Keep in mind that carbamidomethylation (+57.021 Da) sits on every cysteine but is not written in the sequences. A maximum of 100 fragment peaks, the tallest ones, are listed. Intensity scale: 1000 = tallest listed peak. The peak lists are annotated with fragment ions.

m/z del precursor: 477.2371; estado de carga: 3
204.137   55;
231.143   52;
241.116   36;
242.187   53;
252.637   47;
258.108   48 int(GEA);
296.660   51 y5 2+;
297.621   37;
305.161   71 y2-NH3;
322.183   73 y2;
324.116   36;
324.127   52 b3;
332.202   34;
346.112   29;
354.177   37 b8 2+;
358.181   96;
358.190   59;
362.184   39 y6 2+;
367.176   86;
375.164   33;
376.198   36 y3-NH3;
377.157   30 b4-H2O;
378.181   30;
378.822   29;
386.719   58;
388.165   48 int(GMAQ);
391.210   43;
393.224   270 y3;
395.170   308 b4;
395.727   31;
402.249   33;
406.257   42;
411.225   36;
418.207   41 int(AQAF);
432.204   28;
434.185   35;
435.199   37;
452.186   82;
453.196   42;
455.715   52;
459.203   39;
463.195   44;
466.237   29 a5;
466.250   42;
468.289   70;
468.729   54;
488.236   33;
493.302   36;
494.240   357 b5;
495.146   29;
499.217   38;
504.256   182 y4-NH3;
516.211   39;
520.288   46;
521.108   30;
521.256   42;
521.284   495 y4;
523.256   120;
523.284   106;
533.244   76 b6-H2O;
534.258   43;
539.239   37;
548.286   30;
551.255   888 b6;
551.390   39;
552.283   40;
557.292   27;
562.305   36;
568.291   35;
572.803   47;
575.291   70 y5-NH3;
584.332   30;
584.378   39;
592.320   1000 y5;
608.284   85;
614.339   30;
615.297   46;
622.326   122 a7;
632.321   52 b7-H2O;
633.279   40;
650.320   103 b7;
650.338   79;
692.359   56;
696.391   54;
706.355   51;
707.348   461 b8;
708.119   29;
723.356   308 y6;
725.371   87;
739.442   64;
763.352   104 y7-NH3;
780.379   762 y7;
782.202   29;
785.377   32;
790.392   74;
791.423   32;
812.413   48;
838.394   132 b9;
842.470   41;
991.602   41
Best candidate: HGEAVGVGMAQAFR (prob. 99%)
Mods: none
Explained intensity: 65%
Bonds covered: 10 of 13
Order not shown by the fragments: H1-E3, F13-R14

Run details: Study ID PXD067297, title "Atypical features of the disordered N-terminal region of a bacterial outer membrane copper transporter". The sample was taken from Caulobacter vibrioides NA1000. The sample: strain: NA1000; medium: PYE. Proteins were digested with trypsin. MS used: timsTOF Pro.